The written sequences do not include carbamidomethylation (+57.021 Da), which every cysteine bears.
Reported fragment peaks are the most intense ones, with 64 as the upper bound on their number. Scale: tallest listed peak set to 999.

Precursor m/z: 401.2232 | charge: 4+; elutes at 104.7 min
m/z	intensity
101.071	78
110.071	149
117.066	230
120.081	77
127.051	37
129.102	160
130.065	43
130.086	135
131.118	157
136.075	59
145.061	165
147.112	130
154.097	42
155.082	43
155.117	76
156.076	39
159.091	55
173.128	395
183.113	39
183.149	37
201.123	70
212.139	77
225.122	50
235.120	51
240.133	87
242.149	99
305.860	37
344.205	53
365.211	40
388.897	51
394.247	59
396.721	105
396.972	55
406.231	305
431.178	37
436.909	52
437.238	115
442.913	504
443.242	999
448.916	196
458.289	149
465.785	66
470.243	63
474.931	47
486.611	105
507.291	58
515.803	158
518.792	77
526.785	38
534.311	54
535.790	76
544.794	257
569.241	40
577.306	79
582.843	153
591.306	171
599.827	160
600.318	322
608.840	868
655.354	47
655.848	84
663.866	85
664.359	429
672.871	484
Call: GSLQWDRITRLEK (prob. 99%)
Molecular formula: C70H116N22O21
Theoretical neutral mass: 1600.8685 Da
Precursor error: -3.0 ppm
Backbone bonds with an ion: 7 of 12
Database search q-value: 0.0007
Taxon: Homo sapiens
Neutral mass: 1600.864 Da
Matched peaks:
101.071	78	imm. Q
110.071	149	unknown
117.066	230	a2
120.081	77	unknown
127.051	37	b2-H2O
129.102	160	y1-H2O
130.065	43	unknown
130.086	135	y1-NH3
131.118	157	unknown
136.075	59	unknown
145.061	165	b2
147.112	130	y1
154.097	42	unknown
155.082	43	unknown
155.117	76	unknown
156.076	39	unknown
159.091	55	imm. W
173.128	395	int(SL-CO)
183.113	39	int(SL-H2O)
183.149	37	unknown
201.123	70	int(SL)
212.139	77	unknown
225.122	50	unknown
235.120	51	unknown
240.133	87	b3-H2O
242.149	99	int(LQ)
305.860	37	y7+++
344.205	53	y8+++
365.211	40	y11++++
388.897	51	unknown
394.247	59	unknown
396.721	105	precursor-H2O++++
396.972	55	precursor-H2O++++ M+1
406.231	305	y9+++
431.178	37	unknown
436.909	52	unknown
437.238	115	unknown
442.913	504	b11+++
443.242	999	unknown
448.916	196	y10+++
458.289	149	y7++
465.785	66	unknown
470.243	63	unknown
474.931	47	unknown
486.611	105	y11+++
507.291	58	y8-NH3++
515.803	158	y8++
518.792	77	unknown
526.785	38	unknown
534.311	54	unknown
535.790	76	unknown
544.794	257	unknown
569.241	40	unknown
577.306	79	unknown
582.843	153	unknown
591.306	171	unknown
599.827	160	unknown
600.318	322	unknown
608.840	868	y9++
655.354	47	b11-NH3++
655.848	84	unknown
663.866	85	b11++
664.359	429	y10-NH3++
672.871	484	y10++

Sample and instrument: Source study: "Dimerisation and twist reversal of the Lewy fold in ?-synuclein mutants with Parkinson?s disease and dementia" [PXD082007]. Source organism: Homo sapiens. Experimental condition: material: brain; extract: sarkosyl-insoluble fraction; method: label-free LC-MS/MS, Q Exactive Plus. Digested with trypsin. The data were collected using HCD fragmentation.